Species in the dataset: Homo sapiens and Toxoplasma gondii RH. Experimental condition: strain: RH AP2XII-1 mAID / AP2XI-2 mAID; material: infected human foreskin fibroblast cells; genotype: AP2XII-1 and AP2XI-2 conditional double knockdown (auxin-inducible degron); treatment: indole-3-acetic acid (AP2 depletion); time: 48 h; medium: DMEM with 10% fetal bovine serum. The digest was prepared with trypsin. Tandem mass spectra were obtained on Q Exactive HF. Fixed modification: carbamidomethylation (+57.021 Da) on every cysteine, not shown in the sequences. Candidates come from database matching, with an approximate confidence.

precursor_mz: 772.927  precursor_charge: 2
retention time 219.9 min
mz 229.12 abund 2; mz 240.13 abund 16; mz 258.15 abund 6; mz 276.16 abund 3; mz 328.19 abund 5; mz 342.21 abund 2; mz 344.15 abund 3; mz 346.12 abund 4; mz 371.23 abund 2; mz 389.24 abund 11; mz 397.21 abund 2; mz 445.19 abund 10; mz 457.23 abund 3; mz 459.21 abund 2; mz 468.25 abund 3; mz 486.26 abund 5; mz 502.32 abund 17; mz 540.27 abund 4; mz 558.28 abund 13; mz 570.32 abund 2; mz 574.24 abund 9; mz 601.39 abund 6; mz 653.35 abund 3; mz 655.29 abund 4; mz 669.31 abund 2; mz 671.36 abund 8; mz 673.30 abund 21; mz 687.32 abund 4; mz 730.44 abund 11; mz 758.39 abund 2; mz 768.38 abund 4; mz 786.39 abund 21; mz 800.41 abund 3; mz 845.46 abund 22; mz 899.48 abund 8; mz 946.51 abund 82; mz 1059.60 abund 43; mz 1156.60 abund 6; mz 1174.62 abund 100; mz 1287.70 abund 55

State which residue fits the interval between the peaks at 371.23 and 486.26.
Observed difference: 115.03. Matching residue: aspartate (D). Residue mass: 115.03.

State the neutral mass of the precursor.
1543.839 Da = 2 × (m/z − 1.00728).

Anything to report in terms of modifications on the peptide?
No modification to report.

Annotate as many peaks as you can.
- int LD, 229.12
- b3-H2O, 240.13
- b3, 258.15
- y2, 276.16
- int VLD, 328.19
- int LDI, 342.21
- int DEV, 344.15
- int TDE, 346.12
- b4, 371.23
- y3, 389.24
- int DITD, 445.19
- int DEVI, 457.23
- int ITDE, 459.21
- b5-H2O, 468.25
- b5, 486.26
- y4, 502.32
- y5, 601.39
- y6, 730.44
- y7, 845.46
- y8, 946.51
- y9, 1059.60
- y10, 1174.62
- y11, 1287.70

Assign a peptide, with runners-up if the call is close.
ASVLDITDEVILEK
Confidence: 99%

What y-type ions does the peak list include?
y2, y3, y4, y5, y6, y7, y8, y9, y10 and y11.

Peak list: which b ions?
b3, b4 and b5.